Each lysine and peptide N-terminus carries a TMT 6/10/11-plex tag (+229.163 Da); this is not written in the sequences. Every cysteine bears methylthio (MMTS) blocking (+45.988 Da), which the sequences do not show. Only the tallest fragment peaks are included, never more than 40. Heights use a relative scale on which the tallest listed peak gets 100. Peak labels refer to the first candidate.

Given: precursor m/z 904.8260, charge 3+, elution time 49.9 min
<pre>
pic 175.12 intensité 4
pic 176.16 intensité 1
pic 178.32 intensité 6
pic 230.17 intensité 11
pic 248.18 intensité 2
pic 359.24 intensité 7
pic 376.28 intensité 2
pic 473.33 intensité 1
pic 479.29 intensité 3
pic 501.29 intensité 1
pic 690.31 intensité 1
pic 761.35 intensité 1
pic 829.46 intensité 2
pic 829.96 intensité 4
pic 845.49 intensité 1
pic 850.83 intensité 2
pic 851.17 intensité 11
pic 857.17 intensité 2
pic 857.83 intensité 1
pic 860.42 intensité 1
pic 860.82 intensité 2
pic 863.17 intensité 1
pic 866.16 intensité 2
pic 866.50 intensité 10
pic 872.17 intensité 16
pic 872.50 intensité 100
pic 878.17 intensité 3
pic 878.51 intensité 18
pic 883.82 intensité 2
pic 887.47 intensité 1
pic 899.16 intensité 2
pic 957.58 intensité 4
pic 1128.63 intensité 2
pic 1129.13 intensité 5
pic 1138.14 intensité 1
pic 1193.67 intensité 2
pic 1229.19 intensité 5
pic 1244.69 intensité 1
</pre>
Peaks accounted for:
872.17: parent-H3PO4+++
230.17: cleaved tag
359.24: y3
1129.13: b15-H3PO4++ 13C
829.96: y13++ 13C
175.12: y1
957.58: b5-H3PO4
479.29: b5-H3PO4++
1128.63: b15-H3PO4++
899.16: parent-NH3+++
829.46: y13++
1244.69: y9
Proposed sequence: SKVS(ph)DLTQAANKNNDALR
Conf.: speculative, 35%
Other possibilities: S(ph)KVSDLTQAANKNNDALR [speculative, 25%]
Measured neutral mass: 2711.456 Da

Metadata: The sample is from Mus musculus. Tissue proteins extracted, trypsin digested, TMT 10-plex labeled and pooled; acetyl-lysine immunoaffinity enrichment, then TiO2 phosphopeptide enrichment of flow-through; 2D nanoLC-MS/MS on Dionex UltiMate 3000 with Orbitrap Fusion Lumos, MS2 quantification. Sample conditions: strain: C57BL/6J; material: quadriceps muscle; extract: TiO2 phosphopeptide enrichment (acetyl-lysine flow-through); sex: male; mixed groups: young, aged, aged + Corylin, pooled reference. Digestion: trypsin. Acquired on Orbitrap Fusion Lumos.